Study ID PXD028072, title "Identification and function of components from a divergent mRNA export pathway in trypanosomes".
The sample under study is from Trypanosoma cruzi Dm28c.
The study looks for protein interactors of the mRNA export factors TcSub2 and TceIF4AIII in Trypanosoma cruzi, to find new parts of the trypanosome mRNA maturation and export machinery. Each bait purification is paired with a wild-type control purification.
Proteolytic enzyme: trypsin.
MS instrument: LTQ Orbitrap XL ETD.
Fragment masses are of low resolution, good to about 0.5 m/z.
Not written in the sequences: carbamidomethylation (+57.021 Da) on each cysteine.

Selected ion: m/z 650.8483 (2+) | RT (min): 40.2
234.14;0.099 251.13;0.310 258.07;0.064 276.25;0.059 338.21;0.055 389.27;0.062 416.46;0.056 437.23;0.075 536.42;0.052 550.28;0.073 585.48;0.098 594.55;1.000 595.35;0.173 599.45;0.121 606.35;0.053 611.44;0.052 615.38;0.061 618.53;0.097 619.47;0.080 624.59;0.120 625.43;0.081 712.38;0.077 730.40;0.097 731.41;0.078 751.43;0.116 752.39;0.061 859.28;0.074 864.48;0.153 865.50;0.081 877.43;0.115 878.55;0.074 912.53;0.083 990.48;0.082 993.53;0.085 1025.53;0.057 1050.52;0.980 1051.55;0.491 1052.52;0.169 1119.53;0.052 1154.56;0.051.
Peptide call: LHGEINTFIEK, probability 99%
Mods: none; Chemical formula: C59H93N15O18; Explained intensity: 70%; Bond coverage: 9 of 10; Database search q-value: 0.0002; Taxon: Trypanosoma cruzi
Peak assignments:
234.14;0.099[b2-NH3] 251.13;0.310[b2] 258.07;0.064[y2-H2O] 276.25;0.059[y2] 338.21;0.055[?] 389.27;0.062[y3] 416.46;0.056[?] 437.23;0.075[b4] 536.42;0.052[y4] 550.28;0.073[b5] 585.48;0.098[y10-H2O^2] 594.55;1.000[y10^2] 595.35;0.173[?] 599.45;0.121[?] 606.35;0.053[?] 611.44;0.052[?] 615.38;0.061[?] 618.53;0.097[?] 619.47;0.080[?] 624.59;0.120[?] 625.43;0.081[?] 712.38;0.077[?] 730.40;0.097[?] 731.41;0.078[?] 751.43;0.116[y6] 752.39;0.061[y6 isotope] 859.28;0.074[?] 864.48;0.153[y7] 865.50;0.081[y7 isotope] 877.43;0.115[?] 878.55;0.074[?] 912.53;0.083[b8] 990.48;0.082[?] 993.53;0.085[y8] 1025.53;0.057[b9] 1050.52;0.980[y9] 1051.55;0.491[y9 isotope] 1052.52;0.169[?] 1119.53;0.052[?] 1154.56;0.051[b10].